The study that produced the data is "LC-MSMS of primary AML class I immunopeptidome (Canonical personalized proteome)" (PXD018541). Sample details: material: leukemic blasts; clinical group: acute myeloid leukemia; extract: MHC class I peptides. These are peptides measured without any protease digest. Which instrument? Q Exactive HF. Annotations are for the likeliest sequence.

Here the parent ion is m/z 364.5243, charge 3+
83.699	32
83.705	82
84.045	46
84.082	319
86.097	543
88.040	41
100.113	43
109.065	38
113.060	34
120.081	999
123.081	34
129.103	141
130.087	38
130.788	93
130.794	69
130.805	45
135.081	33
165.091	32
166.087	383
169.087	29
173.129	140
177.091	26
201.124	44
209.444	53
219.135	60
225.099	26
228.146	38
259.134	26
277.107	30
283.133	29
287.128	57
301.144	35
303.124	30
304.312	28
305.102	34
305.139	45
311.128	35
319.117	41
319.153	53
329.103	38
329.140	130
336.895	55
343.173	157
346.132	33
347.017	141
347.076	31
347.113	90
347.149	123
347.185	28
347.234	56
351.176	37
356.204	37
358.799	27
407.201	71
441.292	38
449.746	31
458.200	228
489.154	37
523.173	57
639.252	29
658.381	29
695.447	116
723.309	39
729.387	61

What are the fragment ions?
166.087 y1; 228.146 b2; 343.173 b3; 458.200 b4; 407.201 b7++; 356.204 internal-ARQ; 84.045 imm. Q-NH3; 86.097 imm. L/I; 88.040 imm. D; 120.081 imm. F

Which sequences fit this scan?
1) RADDARQLF (fairly high, 95%)

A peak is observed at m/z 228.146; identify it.
The ion b2 accounts for m/z 228.146: the first 2 residues (RA), charge 1+.

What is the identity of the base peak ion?
The ion imm. F accounts for m/z 120.081: the immonium ion of phenylalanine.

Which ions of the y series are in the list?
y1.

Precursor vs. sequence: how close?
The calculated m/z is 364.5246, so the error is -0.8 ppm.